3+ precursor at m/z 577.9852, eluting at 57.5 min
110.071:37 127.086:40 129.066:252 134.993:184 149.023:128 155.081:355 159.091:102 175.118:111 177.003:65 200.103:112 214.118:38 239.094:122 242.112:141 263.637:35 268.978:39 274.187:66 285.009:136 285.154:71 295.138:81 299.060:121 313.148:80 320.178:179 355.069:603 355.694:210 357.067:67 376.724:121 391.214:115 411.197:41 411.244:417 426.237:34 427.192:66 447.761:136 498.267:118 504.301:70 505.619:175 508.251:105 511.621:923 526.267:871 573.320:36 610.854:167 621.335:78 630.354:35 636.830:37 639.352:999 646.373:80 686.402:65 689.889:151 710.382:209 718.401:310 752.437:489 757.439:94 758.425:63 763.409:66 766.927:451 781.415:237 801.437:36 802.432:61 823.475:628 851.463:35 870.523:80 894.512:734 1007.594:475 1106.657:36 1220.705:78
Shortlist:
1) AGAPGSAGGVLAALLDHVR (prob. 99%)
PTMs: none; Monoisotopic mass: 1730.9428 Da; Mass error: -5.2 ppm; Matched intensity: 72%; Bond coverage: 16 of 18; Taxon: Homo sapiens; Stretches of unproven order: A1-G2
Assigned peaks: 175.12 -> y1; 274.19 -> y2; 411.24 -> y3; 526.27 -> y4; 263.64 -> y4(2+); 639.35 -> y5; 320.18 -> y5(2+); 752.44 -> y6; 376.72 -> y6(2+); 823.48 -> y7; 894.51 -> y8; 447.76 -> y8(2+); 1007.59 -> y9; 504.30 -> y9(2+); 1106.66 -> y10; 1220.71 -> y12; 610.85 -> y12(2+); 646.37 -> y13(2+); 689.89 -> y14(2+); 718.40 -> y15(2+); 766.93 -> y16(2+); 511.62 -> y16(3+); 129.07 -> b2; 200.10 -> b3; 621.34 -> y5-H2O; 758.43 -> y16-NH3(2+); 127.09 -> int PG-CO; 155.08 -> int PG; 214.12 -> int GGV; 242.11 -> int PGS; 285.15 -> int AGGV; 313.15 -> int APGS; 427.19 -> int PGSAGG; 110.07 -> imm H

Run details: The origin of the sample is Homo sapiens. Precursor fragmentation: HCD.